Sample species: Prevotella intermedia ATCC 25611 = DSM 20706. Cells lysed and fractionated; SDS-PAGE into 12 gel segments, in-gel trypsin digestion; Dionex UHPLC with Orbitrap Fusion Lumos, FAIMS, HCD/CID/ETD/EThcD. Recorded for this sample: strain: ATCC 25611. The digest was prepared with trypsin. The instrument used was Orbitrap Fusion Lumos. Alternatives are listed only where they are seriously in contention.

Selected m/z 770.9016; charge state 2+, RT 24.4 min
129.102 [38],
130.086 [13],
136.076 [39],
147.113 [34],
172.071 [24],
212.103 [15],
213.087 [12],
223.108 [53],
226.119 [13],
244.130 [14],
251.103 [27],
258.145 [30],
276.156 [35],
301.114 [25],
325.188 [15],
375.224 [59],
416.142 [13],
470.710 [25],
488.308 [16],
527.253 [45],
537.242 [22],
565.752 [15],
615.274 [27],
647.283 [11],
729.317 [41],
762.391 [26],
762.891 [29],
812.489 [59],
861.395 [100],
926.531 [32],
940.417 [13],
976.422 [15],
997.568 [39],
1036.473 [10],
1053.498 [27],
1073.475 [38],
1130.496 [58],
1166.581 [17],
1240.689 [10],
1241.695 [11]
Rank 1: NGEDKANPNLIVEK [99%]
PTMs: none
Chemical formula: C65H109N19O24
Precursor error: -0.4 ppm
Matched intensity: 65%
Cleavages seen: 11 of 13
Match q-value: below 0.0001
Protein match: ATP synthase subunit a (atpB, A0A2D3L3Z4)
Position in protein: 103-116
Organism: Prevotella intermedia
Neutral mass: 1539.789 Da
Residues the ladder does not order: N1-G2, P8-N9
Ion assignments:
129.102 [38] "y1-H2O",
130.086 [13] "y1-NH3",
136.076 [39] "?",
147.113 [34] "y1",
172.071 [24] "b2",
212.103 [15] "int. NP",
213.087 [12] "?",
223.108 [53] "?",
226.119 [13] "?",
244.130 [14] "int. DK",
251.103 [27] "?",
258.145 [30] "y2-H2O",
276.156 [35] "y2",
301.114 [25] "b3",
325.188 [15] "int. PNL",
375.224 [59] "y3",
416.142 [13] "b4",
470.710 [25] "b9^2+",
488.308 [16] "y4",
527.253 [45] "b10^2+",
537.242 [22] "?",
565.752 [15] "?",
615.274 [27] "b6",
647.283 [11] "?",
729.317 [41] "b7",
762.391 [26] "precursor-NH3^2+",
762.891 [29] "precursor-NH3^2+ M+1",
812.489 [59] "y7",
861.395 [100] "?",
926.531 [32] "y8",
940.417 [13] "b9",
976.422 [15] "?",
997.568 [39] "y9",
1036.473 [10] "b10-NH3",
1053.498 [27] "b10",
1073.475 [38] "?",
1130.496 [58] "?",
1166.581 [17] "b11",
1240.689 [10] "y11",
1241.695 [11] "y11 M+1"